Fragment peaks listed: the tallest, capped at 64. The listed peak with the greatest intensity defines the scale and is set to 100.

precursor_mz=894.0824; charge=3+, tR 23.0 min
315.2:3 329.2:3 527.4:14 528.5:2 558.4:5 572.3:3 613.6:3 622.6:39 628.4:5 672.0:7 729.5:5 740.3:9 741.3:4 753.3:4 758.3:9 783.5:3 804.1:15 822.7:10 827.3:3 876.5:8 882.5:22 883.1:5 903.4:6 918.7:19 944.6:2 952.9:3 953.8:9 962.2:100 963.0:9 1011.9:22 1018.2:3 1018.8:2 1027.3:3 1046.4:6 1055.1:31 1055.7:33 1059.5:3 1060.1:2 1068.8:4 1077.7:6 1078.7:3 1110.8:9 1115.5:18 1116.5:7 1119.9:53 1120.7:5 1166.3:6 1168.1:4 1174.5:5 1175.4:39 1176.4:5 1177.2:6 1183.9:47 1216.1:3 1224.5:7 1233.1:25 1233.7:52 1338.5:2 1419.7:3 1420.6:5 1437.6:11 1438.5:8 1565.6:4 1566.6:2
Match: SQVQESVSNDTM[Dioxidation]VKPDSSTTPTPGR [fairly high]
Elemental formula: C107H178N32O46S | Precursor error: -1.5 ppm | Bonds covered: 17 of 24 | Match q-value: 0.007 | Protein match: Phototropin-2 (PHOT2, P93025) | Organism: Arabidopsis thaliana
Peaks accounted for:
ion	m/z
b3	315.2
y3	329.2
y5	527.4
y5 13C	528.5
y11^2	558.4
b5	572.3
y12^2	622.6
y6	628.4
y13^2	672.0
y7	729.5
b7-H2O	740.3
y14^2	753.3
b7	758.3
y15^2	804.1
y23^3 or b15-H2O^2	822.7
b8-H2O	827.3
y9	903.4
y17^2	918.7
y18-H2O^2	952.9
y18^2	962.2
y19^2	1011.9
y20^2	1055.1
b20^2	1077.7
y21-H2O^2 or y21-NH3^2	1110.8
y11	1115.5
y11 13C	1116.5
y21^2	1119.9
y22-H2O^2	1174.5
b11	1175.4
b11 13C	1176.4
y22^2	1183.9
b23-H2O^2	1216.1
y23^2	1233.1
b12	1338.5
b13-H2O	1419.7
b13	1437.6
b13 13C	1438.5
b14	1565.6
b14 13C	1566.6

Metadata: Sample species: Arabidopsis thaliana. Protein cleavage by trypsin. Instrument: LTQ Orbitrap, CID. MS2 resolution: low (0.5 m/z tolerance).